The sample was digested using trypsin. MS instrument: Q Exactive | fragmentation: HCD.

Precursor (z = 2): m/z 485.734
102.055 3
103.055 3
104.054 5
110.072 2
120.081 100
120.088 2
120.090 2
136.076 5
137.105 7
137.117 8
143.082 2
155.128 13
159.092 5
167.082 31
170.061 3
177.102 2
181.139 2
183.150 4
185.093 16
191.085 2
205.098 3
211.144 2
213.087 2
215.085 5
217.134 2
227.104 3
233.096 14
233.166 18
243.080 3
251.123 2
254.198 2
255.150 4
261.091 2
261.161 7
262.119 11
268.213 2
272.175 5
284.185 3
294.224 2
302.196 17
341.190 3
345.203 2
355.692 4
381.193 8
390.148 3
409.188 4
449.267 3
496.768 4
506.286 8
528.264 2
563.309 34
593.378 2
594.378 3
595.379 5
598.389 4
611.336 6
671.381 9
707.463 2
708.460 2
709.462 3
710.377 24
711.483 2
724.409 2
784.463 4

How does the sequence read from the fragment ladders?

Precursor record: m/z 485.734 | charge 2+ | neutral mass 969.453 Da.

y series from the C-terminal end, starting value H2O + H+ (19.018):
y1 155.128: +136.110 = K(+8.01)
y2 302.196: +147.068 = F
y3 449.267: +147.071 = F
y4 506.286: +57.019 = G
y5 563.309: +57.023 = G
y6 710.377: +147.068 = F
Between the last y ion and the whole peptide (MH+): 260.08 = a mass that would fit E + M

The steps fix {260.08}FGGFFK(+8.01), where a mass stands for residues that they leave open.

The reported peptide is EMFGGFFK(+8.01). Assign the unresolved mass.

The gap of 260.08 is EM, calculated 260.083.
Total: 969.451 Da calculated, 969.453 Da from the precursor.

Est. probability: 99%
Explained peaks:
* 155.128 = y1
* 302.196 = y2
* 449.267 = y3
* 506.286 = y4
* 563.309 = y5
* 710.377 = y6
* 355.692 = y6^2
* 261.091 = b2
* 137.117 = y1-H2O
* 284.185 = y2-H2O
* 243.080 = b2-H2O
* 390.148 = b3-H2O
* 102.055 = a1
* 233.096 = a2
* 177.102 = FG-CO internal
* 205.098 = FG internal
* 262.119 = FGG internal
* 409.188 = FGGF internal
* 104.054 = imm(M)
* 120.081 = imm(F)